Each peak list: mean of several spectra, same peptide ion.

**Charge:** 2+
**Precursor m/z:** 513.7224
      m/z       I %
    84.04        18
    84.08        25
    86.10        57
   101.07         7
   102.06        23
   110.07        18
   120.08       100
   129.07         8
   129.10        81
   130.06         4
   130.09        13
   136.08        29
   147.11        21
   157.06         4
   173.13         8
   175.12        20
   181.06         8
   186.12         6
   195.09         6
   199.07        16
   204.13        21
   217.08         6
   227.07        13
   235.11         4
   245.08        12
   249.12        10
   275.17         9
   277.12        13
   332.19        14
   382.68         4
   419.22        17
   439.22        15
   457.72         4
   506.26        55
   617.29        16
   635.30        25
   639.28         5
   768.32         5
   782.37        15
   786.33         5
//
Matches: {"EDFESSGAGK": "99%"}
Explained intensity: 72%; Source protein: Keratin, type I cytoskeletal 9 (KRT9, P35527); Location: 463-472; Order not fixed by the main ion series: E1-D2
Peak annotations:
| m/z | ion |
|---|---|
| 84.04 | imm E-H2O |
| 84.08 | imm K-NH3 |
| 101.07 | int(GA-CO) |
| 102.06 | a1 |
| 120.08 | imm F |
| 129.07 | int(GA) |
| 129.10 | y1-H2O |
| 130.09 | y1-NH3 |
| 147.11 | y1 |
| 186.12 | y2-H2O |
| 204.13 | y2 |
| 217.08 | a2 |
| 227.07 | b2-H2O |
| 245.08 | b2 |
| 249.12 | int(FE-CO) |
| 275.17 | y3 |
| 277.12 | int(FE) |
| 332.19 | y4 |
| 382.68 | y8-H2O 2+ |
| 419.22 | y5 |
| 506.26 | y6 |
| 617.29 | y7-H2O |
| 635.30 | y7 |
| 782.37 | y8 |

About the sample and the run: organism=Homo sapiens. Fragmented using HCD.